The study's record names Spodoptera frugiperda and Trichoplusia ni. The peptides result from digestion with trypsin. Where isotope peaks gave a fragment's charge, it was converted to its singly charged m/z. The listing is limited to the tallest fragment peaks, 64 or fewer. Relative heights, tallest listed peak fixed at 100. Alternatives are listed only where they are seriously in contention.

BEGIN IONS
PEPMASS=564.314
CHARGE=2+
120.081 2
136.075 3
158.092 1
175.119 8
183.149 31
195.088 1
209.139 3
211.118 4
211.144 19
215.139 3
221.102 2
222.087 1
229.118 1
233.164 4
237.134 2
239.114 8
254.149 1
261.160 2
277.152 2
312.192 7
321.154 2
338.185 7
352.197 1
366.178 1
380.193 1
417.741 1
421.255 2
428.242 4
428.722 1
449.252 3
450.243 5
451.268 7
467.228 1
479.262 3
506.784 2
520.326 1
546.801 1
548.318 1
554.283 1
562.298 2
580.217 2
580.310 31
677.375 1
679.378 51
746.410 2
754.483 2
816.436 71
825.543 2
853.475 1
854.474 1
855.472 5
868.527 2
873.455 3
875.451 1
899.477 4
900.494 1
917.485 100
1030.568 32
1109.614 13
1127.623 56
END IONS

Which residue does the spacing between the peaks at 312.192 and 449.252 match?
The two peaks differ by 137.060; this matches histidine (H), residue mass 137.059.

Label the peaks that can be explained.
175.119 (y1) | 338.185 (y2) | 451.268 (y3) | 580.310 (y4) | 679.378 (y5) | 816.436 (y6) | 917.485 (y7) | 1030.568 (y8) | 211.144 (b2) | 312.192 (b3) | 449.252 (b4) | 548.318 (b5) | 158.092 (y1-NH3) | 321.154 (y2-NH3) | 562.298 (y4-H2O) | 899.477 (y7-H2O) | 450.243 (y7-H2O^2+) | 506.784 (y8-H2O^2+) | 183.149 (a2) | 421.255 (a4) | 520.326 (a5) | 1127.623 (precursor) | 209.139 (internal HV-CO) | 211.118 (internal TH-CO) | 215.139 (internal LT) | 221.102 (internal TH-H2O) | 229.118 (internal VE) | 237.134 (internal HV) | 239.114 (internal TH) | 277.152 (internal LY) | 352.197 (internal LTH) | 366.178 (internal HVE) | 467.228 (internal THVE) | 479.262 (internal HVEL) | 136.075 (immonium Y)

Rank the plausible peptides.
PLTHVELYR (confidence 0.99)

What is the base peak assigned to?
m/z 917.485 is y7: the last 7 residues (THVELYR), charge 1+.

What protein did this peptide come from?
26S proteasome regulatory subunit 6B (LOC118281902, A0A9R0DKM2, Spodoptera frugiperda), residues 181 to 189; number of other genes with the same peptide: 2.